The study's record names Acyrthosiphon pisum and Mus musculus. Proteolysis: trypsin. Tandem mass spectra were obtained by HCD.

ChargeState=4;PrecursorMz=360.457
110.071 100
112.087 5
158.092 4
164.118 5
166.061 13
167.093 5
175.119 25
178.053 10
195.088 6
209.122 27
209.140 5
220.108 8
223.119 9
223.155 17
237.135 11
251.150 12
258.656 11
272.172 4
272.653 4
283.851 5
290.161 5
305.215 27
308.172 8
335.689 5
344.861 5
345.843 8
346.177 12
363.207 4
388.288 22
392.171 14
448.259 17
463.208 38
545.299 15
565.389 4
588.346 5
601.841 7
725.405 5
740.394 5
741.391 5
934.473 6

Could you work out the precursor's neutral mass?
(m/z − 1.00728) × 4 = 1437.799 Da.

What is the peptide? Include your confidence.
VHLGHK[TMTpro]AGC[Carbamidomethyl]R, probability 0.99

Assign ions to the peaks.
H immonium 110.071
R-NH3 immonium 112.087
y1-NH3 158.092
internal GH-CO 167.093
y1 175.119
internal GH 195.088
a2 209.140
internal HL-CO 223.155
b2 237.135
internal HL 251.150
b5 2+ 272.653
tag ion 305.215
internal HLG 308.172
y9 4+ 335.689
y6 3+ 344.861
y3 392.171
y5 2+ 448.259
y4 463.208
y7 2+ 545.299
y8 2+ 601.841